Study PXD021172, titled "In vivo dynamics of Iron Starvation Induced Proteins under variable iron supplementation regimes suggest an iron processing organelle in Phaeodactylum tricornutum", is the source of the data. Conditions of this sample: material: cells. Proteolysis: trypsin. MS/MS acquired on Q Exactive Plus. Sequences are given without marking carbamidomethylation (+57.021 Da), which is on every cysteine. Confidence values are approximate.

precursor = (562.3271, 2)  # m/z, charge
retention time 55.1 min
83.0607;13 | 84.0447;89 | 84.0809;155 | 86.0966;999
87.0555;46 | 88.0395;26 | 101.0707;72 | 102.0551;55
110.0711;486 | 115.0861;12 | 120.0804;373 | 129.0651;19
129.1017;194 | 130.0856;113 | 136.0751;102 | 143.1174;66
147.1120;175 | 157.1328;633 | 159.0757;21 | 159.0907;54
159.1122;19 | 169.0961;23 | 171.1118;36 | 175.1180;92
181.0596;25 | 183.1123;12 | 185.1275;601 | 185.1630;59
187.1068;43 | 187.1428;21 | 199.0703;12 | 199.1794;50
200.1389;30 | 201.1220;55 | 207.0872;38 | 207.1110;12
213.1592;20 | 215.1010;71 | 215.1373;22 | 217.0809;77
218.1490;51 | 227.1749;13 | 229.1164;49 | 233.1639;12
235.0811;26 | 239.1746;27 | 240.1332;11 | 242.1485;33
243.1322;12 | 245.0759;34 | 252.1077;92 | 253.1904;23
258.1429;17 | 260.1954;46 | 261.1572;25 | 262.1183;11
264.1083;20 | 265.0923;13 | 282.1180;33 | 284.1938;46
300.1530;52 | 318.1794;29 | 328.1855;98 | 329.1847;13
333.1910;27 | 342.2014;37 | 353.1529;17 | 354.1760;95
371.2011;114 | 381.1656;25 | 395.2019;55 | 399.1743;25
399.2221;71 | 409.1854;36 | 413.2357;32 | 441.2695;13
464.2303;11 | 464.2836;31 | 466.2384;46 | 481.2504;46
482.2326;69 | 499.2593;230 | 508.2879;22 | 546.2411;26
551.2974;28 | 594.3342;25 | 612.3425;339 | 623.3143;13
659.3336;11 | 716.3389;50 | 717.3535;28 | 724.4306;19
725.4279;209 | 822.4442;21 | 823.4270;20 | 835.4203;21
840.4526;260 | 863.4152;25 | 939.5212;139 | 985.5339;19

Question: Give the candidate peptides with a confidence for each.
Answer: ALVDLLQH(ox)AK
Posterior probability: 0.90

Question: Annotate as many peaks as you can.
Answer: [(86.10, "immonium L/I"), (157.13, "a2+"), (185.13, "b2+"), (110.07, "immonium H"), (612.34, "y5+"), (840.45, "y7+"), (499.26, "y4+"), (725.43, "y6+"), (129.10, "y1-H2O+"), (147.11, "y1+"), (84.08, "immonium K-NH3"), (939.52, "y8+"), (371.20, "y3+"), (130.09, "y1-NH3+"), (328.19, "internal-LVD"), (354.18, "y3-NH3+"), (84.04, "immonium Q-NH3"), (101.07, "immonium Q"), (215.10, "internal-VD"), (399.22, "b4+"), (482.23, "y4-NH3+"), (185.16, "internal-LV-CO"), (201.12, "y2-NH3+"), (395.20, "internal-LQH(ox)"), (218.15, "y2+"), (199.18, "internal-LL-CO"), (229.12, "internal-DL"), (284.19, "b3+"), (466.24, "internal-LQH(ox)A"), (481.25, "y4-H2O+"), (187.11, "internal-VD-CO"), (342.20, "internal-DLL"), (282.12, "internal-QH(ox)"), (242.15, "internal-LQ"), (200.14, "y2-H2O+"), (88.04, "immonium D"), (508.29, "internal-LLQH(ox)"), (822.44, "y7-H2O+"), (823.43, "y7-NH3+"), (213.16, "internal-LV"), (353.15, "internal-QH(ox)A"), (441.27, "internal-LVDL"), (227.17, "internal-LL")]

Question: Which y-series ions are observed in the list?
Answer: y1, y2, y3, y4, y5, y6, y7 and y8.

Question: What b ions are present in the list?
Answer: b2, b3 and b4.

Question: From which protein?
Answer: fructose-bisphosphate aldolase (FbaC1, Q84XB5), residues 58 to 67; it is shared, with other genes numbering 1.

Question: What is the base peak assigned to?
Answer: m/z 86.0966 is assigned as immonium L/I, that is, the immonium ion of leucine or isoleucine.